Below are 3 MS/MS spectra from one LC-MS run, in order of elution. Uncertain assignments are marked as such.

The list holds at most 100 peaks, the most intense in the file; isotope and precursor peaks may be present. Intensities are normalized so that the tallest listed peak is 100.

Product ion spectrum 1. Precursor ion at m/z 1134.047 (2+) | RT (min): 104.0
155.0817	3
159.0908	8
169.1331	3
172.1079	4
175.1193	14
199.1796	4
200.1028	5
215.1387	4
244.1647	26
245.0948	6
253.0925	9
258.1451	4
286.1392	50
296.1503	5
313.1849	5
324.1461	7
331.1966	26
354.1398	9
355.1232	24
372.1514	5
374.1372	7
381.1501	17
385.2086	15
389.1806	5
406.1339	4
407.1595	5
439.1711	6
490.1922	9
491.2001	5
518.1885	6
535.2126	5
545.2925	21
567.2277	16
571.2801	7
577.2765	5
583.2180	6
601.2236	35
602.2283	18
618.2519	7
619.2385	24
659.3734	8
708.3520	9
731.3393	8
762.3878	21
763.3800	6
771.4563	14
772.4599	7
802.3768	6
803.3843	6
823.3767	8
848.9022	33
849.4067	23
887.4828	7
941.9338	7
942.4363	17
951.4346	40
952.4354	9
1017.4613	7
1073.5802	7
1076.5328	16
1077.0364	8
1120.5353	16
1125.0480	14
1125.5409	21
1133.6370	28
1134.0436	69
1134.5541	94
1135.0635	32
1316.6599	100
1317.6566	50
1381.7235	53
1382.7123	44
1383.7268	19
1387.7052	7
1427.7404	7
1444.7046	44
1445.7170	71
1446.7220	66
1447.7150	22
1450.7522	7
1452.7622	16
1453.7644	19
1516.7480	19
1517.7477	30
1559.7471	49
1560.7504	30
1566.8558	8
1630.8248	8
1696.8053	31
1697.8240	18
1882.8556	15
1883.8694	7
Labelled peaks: y1 175.1193; y6 659.3734; y7 762.3878; y11 1120.5353; y13 1316.6599; y14 1387.7052; y15 1444.7046; y16 1559.7471; y17 1696.8053; y17++ 848.9022; y18 1882.8556; y18++ 941.9338; y21++ 1076.5328; b3 286.1392; b4 385.2086; b5 571.2801; b6 708.3520; b7 823.3767; b9 951.4346; a3 258.1451; p-H2O++ 1125.0480; p-NH3++ 1125.5409; p++ 1134.0436; int. HD 253.0925; int. WH-CO 296.1503; int. WH 324.1461; int. HDGA 381.1501; int. WHD 439.1711; imm W 159.0908; y17++ 13C 849.4067; b9 13C 952.4354; y21++ 13C 1077.0364; p++ 13C 1134.5541; p++ 13C2 1135.0635; y13 13C 1317.6566; y15 13C 1445.7170; y15 13C2 1446.7220; y15 13C3 1447.7150; y16 13C 1560.7504; y18 13C 1883.8694
Sequence: DGLVWHDGAPVTAADCVASINR - 99%
Modified residues: none; Source protein: Oligopeptide ABC transporter, periplasmic oligopeptide-binding protein (SPO1210, Q5LU48); Stretches of unproven order: G2-L3, P10-V11, T12-D15, V17-N21

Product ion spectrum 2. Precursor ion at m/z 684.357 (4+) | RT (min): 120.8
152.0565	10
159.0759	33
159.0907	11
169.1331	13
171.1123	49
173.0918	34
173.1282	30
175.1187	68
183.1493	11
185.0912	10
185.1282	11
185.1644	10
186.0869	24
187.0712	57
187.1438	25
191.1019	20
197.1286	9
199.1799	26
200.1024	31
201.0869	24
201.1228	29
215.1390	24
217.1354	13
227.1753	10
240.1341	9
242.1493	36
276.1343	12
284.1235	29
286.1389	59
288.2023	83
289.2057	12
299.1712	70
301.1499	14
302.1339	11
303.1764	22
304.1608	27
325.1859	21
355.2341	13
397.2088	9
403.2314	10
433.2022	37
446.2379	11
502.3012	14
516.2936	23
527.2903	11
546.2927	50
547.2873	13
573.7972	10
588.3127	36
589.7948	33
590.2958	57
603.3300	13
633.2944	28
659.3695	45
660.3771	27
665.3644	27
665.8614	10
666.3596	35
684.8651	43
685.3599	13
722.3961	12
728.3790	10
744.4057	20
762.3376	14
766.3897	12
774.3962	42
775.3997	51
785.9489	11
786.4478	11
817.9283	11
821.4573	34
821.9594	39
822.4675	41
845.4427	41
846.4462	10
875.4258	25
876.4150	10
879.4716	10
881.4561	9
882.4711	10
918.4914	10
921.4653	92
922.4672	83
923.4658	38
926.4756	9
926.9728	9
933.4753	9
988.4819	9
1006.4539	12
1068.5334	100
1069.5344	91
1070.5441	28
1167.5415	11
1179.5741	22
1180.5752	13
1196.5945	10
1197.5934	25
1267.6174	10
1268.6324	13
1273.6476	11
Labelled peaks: y1 175.1187; y6 722.3961; y7 821.4573; y9++ 516.2936; y15++ 879.4716; y22++ 1273.6476; b2 187.0712; b3 286.1389; b13++ 728.3790; a2 159.0759; y7 13C 822.4675
Sequence: DAVTKAM[Oxidation]QNPRQVDMPLVEAYLAR via the M+2 peak - 35%

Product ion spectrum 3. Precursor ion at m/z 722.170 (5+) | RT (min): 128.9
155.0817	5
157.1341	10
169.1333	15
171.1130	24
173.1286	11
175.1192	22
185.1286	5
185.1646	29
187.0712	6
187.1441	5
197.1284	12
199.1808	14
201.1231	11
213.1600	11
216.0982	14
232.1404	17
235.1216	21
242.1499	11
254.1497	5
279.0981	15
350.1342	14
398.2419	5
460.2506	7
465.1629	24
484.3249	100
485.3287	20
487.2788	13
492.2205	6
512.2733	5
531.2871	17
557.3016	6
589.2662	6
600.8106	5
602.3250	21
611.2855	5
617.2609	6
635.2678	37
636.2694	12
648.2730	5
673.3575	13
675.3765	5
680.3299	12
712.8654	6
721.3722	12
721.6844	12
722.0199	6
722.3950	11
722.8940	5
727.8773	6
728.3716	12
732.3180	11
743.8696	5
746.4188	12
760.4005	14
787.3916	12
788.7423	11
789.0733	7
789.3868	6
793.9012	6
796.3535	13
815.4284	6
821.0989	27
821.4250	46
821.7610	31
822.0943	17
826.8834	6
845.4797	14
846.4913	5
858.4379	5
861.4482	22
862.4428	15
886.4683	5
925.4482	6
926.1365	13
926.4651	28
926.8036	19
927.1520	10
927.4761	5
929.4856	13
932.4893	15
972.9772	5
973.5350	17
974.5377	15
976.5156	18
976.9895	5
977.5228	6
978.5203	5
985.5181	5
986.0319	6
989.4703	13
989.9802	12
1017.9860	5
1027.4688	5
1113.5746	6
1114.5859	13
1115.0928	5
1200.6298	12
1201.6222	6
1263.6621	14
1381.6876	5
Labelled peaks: y1 175.1192; y2 232.1404; y4 460.2506; y5 531.2871; y6 602.3250; y7 673.3575; y8 760.4005; y9 861.4482; b2 213.1600; b5 398.2419; b15++ 727.8773; b20++ 985.5181; b23++ 1113.5746; b11-H2O++ 512.2733; b20-H2O++ 976.5156; a2 185.1646; int. GAL 242.1499; int. AYD 350.1342
Sequence: VIGGALSEEKGIDGQMILASNAAYDAGLTSAAALDGR via the M+1 peak - 90%
Modified residues: none; Source protein: Sulfonate ABC transporter, periplasmic sulfonate-binding protein (SPO3620, Q5LME3); Stretches of unproven order: V1-I2, G3-A5, L6-Q15, M16-S20, N21-A23, Y24-L28, L34-D35

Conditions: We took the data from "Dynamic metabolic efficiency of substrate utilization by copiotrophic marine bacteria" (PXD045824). Species in the dataset: Alteromonas macleodii and Ruegeria pomeroyi DSS-3. Sample details: strain: DSS-3; material: cells; medium: acetate. Proteins were proteolysed with trypsin. Mass spectrometer used: Orbitrap Fusion.